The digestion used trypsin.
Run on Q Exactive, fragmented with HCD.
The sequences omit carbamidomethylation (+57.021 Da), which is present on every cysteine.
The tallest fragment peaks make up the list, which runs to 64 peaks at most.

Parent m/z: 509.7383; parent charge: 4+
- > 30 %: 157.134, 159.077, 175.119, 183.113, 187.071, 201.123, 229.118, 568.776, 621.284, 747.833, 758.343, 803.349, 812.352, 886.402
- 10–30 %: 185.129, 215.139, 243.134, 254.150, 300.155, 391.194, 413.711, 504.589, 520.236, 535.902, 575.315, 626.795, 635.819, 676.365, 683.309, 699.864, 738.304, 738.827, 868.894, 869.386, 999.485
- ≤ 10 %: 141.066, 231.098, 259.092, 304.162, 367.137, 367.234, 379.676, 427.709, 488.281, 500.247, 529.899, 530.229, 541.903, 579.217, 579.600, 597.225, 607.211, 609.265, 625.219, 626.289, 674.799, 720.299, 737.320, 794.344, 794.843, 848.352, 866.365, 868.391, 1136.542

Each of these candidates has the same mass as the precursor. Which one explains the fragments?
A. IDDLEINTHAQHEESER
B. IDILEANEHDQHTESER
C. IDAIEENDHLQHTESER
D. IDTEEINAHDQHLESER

Answer C: IDAIEENDHLQHTESER. Ion types: b and y; matched: 6 for A, 9 for B, 21 for C and 8 for D.

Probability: 0.99
Assigned peaks: 157.134 is internal AI-28, 159.077 is internal DA-28, 175.119 is y1, 185.129 is internal AI, 187.071 is internal DA, 201.123 is a2, 215.139 is internal IE-28, 229.118 is b2, 231.098 is internal TE, 243.134 is internal IE, 259.092 is internal EE, 300.155 is b3, 304.162 is y2, 367.137 is internal NDH, 379.676 is y6(2+), 391.194 is y3, 500.247 is y8(2+), 520.236 is y4, 541.903 is y13(3+), 568.776 is y9(2+), 579.600 is y14(3+), 621.284 is y5, 626.289 is y10(2+), 674.799 is y11-17(2+), 683.309 is y11(2+), 738.827 is y12-18(2+), 747.833 is y12(2+), 758.343 is y6, 803.349 is y13-18(2+), 812.352 is y13(2+), 868.391 is y7-18, 868.894 is y14(2+), 886.402 is y7, 999.485 is y8, 1136.542 is y9